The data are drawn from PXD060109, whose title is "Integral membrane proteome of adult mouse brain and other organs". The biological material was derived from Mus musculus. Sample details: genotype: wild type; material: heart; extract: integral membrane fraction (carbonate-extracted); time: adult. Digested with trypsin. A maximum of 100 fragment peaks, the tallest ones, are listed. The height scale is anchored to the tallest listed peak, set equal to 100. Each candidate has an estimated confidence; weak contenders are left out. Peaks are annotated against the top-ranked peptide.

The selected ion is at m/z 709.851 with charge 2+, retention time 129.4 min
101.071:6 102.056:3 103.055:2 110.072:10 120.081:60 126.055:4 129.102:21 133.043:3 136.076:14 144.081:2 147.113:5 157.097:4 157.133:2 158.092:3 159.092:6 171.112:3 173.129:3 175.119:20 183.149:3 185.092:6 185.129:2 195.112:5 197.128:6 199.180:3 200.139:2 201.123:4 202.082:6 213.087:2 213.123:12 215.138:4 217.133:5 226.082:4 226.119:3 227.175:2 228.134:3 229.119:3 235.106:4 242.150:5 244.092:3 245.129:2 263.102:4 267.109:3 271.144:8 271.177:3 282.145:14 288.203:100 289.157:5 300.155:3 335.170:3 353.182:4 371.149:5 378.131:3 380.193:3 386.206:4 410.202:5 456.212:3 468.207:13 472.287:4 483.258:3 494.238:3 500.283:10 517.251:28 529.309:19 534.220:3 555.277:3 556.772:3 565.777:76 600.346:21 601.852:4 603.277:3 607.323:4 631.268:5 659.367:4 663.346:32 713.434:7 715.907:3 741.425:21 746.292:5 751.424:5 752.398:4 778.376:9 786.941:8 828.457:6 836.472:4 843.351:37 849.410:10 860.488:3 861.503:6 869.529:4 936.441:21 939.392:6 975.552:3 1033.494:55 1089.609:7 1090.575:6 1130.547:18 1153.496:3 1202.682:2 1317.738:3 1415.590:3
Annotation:
| m/z | ion |
|---|---|
| 175.119 | y1 +R |
| 288.203 | y2 +L |
| 500.283 | y4 +PD |
| 663.346 | y5 +Y |
| 778.376 | y6 +D |
| 849.410 | y7 +A |
| 936.441 | y8 +S |
| 1033.494 | y9 +P |
| 517.251 | y9 2+ |
| 1130.547 | y10 +P |
| 565.777 | y10 2+ |
| 289.157 | b2 +[Formyl]-LF |
| 386.206 | b3 +P |
| 483.258 | b4 +P |
| 158.092 | y1-NH3 |
| 271.177 | y2-NH3 |
| 556.772 | y10-H2O 2+ |
| 271.144 | b2-H2O |
| 157.097 | internal PS-CO |
| 185.092 | internal PS |
| 195.112 | internal PP |
| 201.123 | internal DL-CO |
| 213.087 | internal PD |
| 217.133 | internal FP-CO |
| 229.119 | internal DL |
| 245.129 | internal FP |
| 282.145 | internal PPS |
| 353.182 | internal PPSA |
| 468.207 | internal PPSAD |
| 534.220 | internal PSADY |
| 631.268 | internal PPSADY |
| 120.081 | immonium F |
| 136.076 | immonium Y |
Peptide call: [Formyl]-LFPPSADYPDLR (80%)
Measured neutral mass: 1417.687 Da